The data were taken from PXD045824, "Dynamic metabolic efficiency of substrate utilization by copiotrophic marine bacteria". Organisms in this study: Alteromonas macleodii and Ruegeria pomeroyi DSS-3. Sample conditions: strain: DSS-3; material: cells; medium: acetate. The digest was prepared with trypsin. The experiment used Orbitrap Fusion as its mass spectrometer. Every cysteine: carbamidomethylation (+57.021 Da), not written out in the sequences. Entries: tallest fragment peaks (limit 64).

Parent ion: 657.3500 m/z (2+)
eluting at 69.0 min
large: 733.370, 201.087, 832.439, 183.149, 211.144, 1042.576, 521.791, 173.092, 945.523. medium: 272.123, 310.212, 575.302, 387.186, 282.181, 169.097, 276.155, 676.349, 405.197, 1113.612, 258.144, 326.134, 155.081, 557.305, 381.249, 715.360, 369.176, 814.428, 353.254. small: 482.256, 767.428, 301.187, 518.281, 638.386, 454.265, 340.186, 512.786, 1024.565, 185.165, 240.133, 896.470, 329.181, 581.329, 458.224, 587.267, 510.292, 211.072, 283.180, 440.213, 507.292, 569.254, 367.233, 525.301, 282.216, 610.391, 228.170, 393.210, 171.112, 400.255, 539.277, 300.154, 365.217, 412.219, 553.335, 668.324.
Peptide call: AEAPLVGTGIEEK 0.99
Modifications: none
Theoretical neutral mass: 1312.6874 Da
Error: -1.5 ppm
Matched intensity: 90%
Bonds covered: 10 of 12
Protein: DNA-directed RNA polymerase subunit beta (rpoB, Q5LMQ5)
Position in protein: 715-727
Organism: Ruegeria pomeroyi
Residues whose order the peaks leave open: A1-E2, E12-K13
Explained peaks: 169.097 -> AP internal; 171.112 -> GI internal; 173.092 -> a2; 183.149 -> PL-CO internal; 201.087 -> b2; 211.144 -> PL internal; 258.144 -> y2-H2O; 272.123 -> b3; 276.155 -> y2; 282.181 -> APL internal; 300.154 -> GIE internal; 310.212 -> PLV internal; 329.181 -> GTGI internal; 367.233 -> PLVG internal; 369.176 -> b4; 381.249 -> APLV internal; 387.186 -> y3-H2O; 405.197 -> y3; 454.265 -> a5; 482.256 -> b5; 512.786 -> y10-H2O^2+; 518.281 -> y4; 521.791 -> y10^2+; 525.301 -> PLVGTG internal; 553.335 -> a6; 557.305 -> y11^2+; 575.302 -> y5; 581.329 -> b6; 676.349 -> y6; 715.360 -> y7-H2O; 733.370 -> y7; 814.428 -> y8-H2O; 832.439 -> y8; 945.523 -> y9; 1024.565 -> y10-H2O; 1042.576 -> y10; 1113.612 -> y11